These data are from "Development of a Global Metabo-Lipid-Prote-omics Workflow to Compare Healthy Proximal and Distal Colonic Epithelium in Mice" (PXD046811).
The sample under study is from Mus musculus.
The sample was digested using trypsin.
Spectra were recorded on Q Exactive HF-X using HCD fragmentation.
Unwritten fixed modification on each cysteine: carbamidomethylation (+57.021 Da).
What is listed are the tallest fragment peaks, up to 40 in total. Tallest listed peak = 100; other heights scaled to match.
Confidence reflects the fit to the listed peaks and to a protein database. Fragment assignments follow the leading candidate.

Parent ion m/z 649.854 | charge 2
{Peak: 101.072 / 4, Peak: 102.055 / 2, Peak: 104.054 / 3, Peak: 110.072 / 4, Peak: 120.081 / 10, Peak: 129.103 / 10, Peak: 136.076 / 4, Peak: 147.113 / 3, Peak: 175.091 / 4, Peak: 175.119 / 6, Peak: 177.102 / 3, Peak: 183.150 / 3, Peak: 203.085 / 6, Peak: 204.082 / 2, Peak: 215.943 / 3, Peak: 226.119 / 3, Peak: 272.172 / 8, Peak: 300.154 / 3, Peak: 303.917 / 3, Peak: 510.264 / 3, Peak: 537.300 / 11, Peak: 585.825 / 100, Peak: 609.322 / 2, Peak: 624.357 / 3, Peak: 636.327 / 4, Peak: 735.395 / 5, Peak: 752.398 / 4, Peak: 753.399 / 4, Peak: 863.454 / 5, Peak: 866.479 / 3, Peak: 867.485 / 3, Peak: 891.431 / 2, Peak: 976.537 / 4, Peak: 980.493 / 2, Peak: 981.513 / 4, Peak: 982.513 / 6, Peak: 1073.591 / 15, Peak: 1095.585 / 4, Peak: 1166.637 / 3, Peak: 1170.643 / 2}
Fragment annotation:
* 101.072 = a2
* 120.081 = imm. F
* 175.119 = y1
* 226.119 = b3
* 537.300 = y8++
* 585.825 = y9++
* 636.327 = y4
* 735.395 = y5
* 863.454 = y6
* 976.537 = y7
* 1073.591 = y8
* 1170.643 = y9
First choice: GAPPLQVQWFR
Probability: 99%
Elemental formula: C62H91N17O14 | Calculated monoisotopic mass: 1297.6931 Da | Intensity explained: 62% | Cleavages seen: 7 of 10 | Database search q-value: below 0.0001 | Source protein: Palladin (Palld, Q9ET54) | Protein positions: 473-483 | Species: Mus musculus | Measured neutral mass: 1297.693 Da | Order taken from the database: G1-A2, Q8-F10